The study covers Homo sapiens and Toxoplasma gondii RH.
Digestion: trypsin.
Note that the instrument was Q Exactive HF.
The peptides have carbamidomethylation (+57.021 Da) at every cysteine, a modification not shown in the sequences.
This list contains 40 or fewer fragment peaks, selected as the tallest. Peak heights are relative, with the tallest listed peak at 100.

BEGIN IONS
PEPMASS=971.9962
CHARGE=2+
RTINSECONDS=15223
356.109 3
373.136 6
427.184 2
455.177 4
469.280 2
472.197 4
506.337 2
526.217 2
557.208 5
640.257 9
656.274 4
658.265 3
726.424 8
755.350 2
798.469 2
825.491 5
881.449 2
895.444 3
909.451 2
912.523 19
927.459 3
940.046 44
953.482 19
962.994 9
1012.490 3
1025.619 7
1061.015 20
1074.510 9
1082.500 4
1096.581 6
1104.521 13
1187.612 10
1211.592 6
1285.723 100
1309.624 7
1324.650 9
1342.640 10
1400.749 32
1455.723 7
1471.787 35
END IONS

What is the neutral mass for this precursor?
Neutral mass: 1941.978 Da; formula: (m/z − 1.00728) × 2.

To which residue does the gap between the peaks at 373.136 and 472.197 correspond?
The gap is 99.061, which matches valine (V), residue mass 99.068.

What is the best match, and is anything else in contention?
QDEVADPYLSVGYFVLK
How sure: 99%

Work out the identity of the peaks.
356.109 [b3-NH3]; 373.136 [b3]; 455.177 [b4-NH3]; 472.197 [b4]; 506.337 [y4]; 526.217 [b5-NH3]; 640.257 [b6-H2O]; 658.265 [b6]; 726.424 [y6]; 825.491 [y7]; 912.523 [y8]; 962.994 [prec-H2O++]; 1025.619 [y9]; 1285.723 [y11]; 1400.749 [y12]; 1471.787 [y13]

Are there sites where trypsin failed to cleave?
There are none.

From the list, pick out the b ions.
b3, b4 and b6.

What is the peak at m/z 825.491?
Ion y7 is the peak at m/z 825.491: the last 7 residues (VGYFVLK), charge 1+.